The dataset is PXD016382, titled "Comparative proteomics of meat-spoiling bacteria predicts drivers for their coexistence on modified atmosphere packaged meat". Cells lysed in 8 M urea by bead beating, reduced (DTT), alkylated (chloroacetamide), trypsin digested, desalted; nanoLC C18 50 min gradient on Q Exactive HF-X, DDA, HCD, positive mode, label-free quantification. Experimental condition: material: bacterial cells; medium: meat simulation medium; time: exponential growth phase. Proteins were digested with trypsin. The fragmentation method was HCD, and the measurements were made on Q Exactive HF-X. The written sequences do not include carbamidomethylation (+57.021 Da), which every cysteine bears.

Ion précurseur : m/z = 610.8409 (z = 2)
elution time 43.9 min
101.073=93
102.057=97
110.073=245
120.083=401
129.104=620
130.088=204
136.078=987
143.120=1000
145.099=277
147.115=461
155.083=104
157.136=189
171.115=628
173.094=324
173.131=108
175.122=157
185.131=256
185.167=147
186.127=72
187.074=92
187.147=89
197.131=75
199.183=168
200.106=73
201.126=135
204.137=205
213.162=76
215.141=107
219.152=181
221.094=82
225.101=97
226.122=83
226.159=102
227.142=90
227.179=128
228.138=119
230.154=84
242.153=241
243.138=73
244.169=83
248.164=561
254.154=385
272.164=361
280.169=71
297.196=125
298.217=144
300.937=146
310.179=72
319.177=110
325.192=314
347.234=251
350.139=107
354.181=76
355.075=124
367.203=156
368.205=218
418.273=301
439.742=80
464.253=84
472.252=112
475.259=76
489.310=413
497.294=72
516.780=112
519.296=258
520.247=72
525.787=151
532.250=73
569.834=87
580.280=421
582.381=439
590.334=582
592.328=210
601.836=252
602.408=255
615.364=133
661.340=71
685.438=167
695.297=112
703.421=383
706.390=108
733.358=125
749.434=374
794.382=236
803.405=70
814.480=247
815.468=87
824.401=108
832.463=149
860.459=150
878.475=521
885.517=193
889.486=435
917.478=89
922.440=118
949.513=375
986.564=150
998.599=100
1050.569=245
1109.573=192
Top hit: GLTAEM[+15.9949]IAAVTK
Est. probability: 99%
Lower-ranked matches: nothing close
Calculated mass: 1219.6482 Da
Precursor mass error: +15.6 ppm
Cleavages seen: 9 of 11
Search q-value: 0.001
Measured neutral mass: 1219.667 Da
Stretches of unproven order: G1-L2, M6-I7
Peak labels:
mz,ion
102.057,immonium E
129.104,y1-H2O
130.088,y1-NH3
143.120,a2
147.115,y1
171.115,b2
230.154,y2-H2O
242.153,AAV internal
244.169,a3
248.164,y2
254.154,b3-H2O
272.164,b3
325.192,b4-H2O
347.234,y3
418.273,y4
439.742,y8++
472.252,b5
475.259,y9++
489.310,y5
516.780,y10-H2O++
525.787,y10++
601.836,precursor-H2O++
685.438,y7-CH4SO
749.434,y7
803.405,b8
814.480,y8-CH4SO
860.459,y8-H2O
878.475,y8
885.517,y9-CH4SO
949.513,y9
986.564,y10-CH4SO
1050.569,y10
Likely also present: LGYGEIATVSGR (2+), giving y1 175.122, y3 319.177, y5 519.296, b5 520.247, y6 590.334, y7 703.421, y8 832.463, y9 889.486, y11 1109.573